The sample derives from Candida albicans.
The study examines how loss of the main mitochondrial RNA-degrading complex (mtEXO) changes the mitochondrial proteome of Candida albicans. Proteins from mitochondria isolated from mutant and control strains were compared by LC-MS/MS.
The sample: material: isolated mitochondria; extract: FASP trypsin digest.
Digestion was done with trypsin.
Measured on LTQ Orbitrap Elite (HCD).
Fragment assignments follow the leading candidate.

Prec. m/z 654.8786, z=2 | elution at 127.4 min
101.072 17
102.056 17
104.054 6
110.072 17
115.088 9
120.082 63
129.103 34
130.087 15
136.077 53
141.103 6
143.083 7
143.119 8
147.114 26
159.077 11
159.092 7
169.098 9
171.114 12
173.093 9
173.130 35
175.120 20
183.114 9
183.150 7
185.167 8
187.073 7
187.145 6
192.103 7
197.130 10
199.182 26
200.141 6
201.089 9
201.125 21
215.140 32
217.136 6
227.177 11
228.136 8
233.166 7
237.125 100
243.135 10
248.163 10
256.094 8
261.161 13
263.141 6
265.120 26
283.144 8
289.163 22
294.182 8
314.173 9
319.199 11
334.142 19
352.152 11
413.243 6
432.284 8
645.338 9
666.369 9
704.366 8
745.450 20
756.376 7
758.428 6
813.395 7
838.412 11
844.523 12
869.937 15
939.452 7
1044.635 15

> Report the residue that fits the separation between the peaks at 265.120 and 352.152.
For a gap of 87.032, the match is serine (S), with residue mass 87.032.

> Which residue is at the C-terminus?
K = lysine.

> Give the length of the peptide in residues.
Number of residues: 12.

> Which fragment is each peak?
102.056  imm E
129.103  y1-H2O
130.087  y1-NH3
136.077  imm Y
147.114  y1
237.125  a2
248.163  y2
265.120  b2
314.173  internal AEL
319.199  y3
334.142  b3-H2O
352.152  b3
413.243  internal LVAE
432.284  y4
745.450  y7
844.523  y8
1044.635  y10

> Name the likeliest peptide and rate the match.
TYSLVAELIATK
P(correct): 99%

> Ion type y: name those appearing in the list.
y1, y2, y3, y4, y7, y8 and y10.

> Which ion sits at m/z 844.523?
The ion y8 accounts for m/z 844.523: the last 8 residues (VAELIATK), charge 1+.

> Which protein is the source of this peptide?
Endoplasmic reticulum transmembrane protein (CAALFM_C202410WA, A0A1D8PGL1), residues 121 to 132.